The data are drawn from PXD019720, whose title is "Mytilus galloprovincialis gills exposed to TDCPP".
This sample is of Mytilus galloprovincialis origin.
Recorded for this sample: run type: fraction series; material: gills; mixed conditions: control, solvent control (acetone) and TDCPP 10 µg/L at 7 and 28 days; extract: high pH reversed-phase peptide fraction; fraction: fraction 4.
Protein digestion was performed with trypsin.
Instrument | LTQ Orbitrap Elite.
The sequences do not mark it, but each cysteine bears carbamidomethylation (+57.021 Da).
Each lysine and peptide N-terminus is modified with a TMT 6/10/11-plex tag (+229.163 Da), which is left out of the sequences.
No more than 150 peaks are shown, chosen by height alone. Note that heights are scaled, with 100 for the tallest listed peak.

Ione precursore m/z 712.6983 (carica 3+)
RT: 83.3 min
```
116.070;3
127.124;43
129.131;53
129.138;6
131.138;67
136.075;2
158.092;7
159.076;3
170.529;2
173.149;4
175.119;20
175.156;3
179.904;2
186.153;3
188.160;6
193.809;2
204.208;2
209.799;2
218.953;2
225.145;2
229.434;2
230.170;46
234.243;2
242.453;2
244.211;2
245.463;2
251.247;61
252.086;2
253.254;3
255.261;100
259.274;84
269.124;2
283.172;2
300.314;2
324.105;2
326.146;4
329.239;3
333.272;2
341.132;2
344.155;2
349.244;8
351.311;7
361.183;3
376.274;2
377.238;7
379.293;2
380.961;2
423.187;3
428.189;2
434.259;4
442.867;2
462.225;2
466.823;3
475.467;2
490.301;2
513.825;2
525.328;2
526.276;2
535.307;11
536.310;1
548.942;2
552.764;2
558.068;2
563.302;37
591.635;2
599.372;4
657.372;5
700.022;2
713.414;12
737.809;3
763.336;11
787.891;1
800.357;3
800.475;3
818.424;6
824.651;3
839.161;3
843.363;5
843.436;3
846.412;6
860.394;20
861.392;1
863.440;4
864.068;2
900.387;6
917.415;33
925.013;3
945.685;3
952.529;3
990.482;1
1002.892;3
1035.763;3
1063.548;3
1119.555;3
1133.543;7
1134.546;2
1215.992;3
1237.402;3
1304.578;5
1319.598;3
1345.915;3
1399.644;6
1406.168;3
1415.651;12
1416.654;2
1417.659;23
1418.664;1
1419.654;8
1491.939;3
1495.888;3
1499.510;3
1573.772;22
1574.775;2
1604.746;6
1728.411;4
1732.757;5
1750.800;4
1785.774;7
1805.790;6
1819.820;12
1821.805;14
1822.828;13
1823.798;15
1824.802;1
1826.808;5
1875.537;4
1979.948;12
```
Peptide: FGEP[Oxidation]GEKGPP[Oxidation]GMTGER (prob. 0.60); alternatively FGEP[Oxidation]GEKGPPGM[Oxidation]TGER (prob. 0.15); alternatively anything else (prob. 0.25)
Peak labels (first sequence):
ion	m/z
y1	175.119
y3	361.183
y4	462.225
y7	763.336
y8	860.394
y9	917.415
y13	1573.772
b1	377.238
b2	434.259
b3	563.302
y1-NH3	158.092
y3-NH3	344.155
y8-NH3	843.363
y9-NH3	900.387
a1	349.244
a3	535.307
internal P[Oxidation]GEK	657.372
cleaved tag	230.170
tag reporter	127.124
tag reporter	129.131
tag reporter	129.138
tag reporter	131.138
a3 isotope	536.310
y8 isotope	861.392
y13 isotope	1574.775